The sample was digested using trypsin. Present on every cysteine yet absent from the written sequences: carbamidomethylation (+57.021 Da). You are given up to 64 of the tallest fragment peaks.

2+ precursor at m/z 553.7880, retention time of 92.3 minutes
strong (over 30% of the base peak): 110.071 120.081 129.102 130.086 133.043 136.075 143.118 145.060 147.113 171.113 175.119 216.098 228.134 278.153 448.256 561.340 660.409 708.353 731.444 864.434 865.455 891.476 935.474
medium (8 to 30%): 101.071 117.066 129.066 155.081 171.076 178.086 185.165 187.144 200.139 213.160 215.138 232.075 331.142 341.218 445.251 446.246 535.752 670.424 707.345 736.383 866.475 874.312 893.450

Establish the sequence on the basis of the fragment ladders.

The neutral mass calculated from the precursor m/z 553.7880 and charge 2+ is 1105.561 Da.

Take water plus a proton (19.018) as the start and read the y series from the C-terminus:
y1 147.113: +128.095 = K
y2 278.153: +131.040 = M
y4 448.256: +170.103 = maybe A + V, or G + L/I; order not shown
y5 561.340: +113.084 = L/I
y6 660.409: +99.069 = V
y7 731.444: +71.035 = A
y8 891.476: +160.032 = C(+57.02)
The gap from the last y ion to the whole peptide (MH+) is 215.09, which corresponds to maybe N + T, or Q + S; order not shown

Stepping through the b ions from the N-terminus, beginning from a proton (1.007):
b2 145.060: +144.053 = maybe G + S; order not shown
b3 216.098: +71.038 = A

Reading, N- to C-terminus: [gap 144.053]ACAVL[gap 170.103]MK (unresolved stretches are given as masses). Mass does not tell L from I, so L stands for either.

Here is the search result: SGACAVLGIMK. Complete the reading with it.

144.053: SG, 144.053 by calculation
170.103: GI, 170.106 by calculation
Calculated mass 1105.562 Da; observed 1105.561 Da.

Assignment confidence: 99%
Ions assigned:
117.066,a2
129.102,y1-H2O
130.086,y1-NH3
133.043,imm(C(cam))
145.060,b2
147.113,y1
216.098,b3
278.153,y2
331.142,CAV internal
341.218,AVLG internal
446.246,y8++
448.256,y4
561.340,y5
660.409,y6
731.444,y7
891.476,y8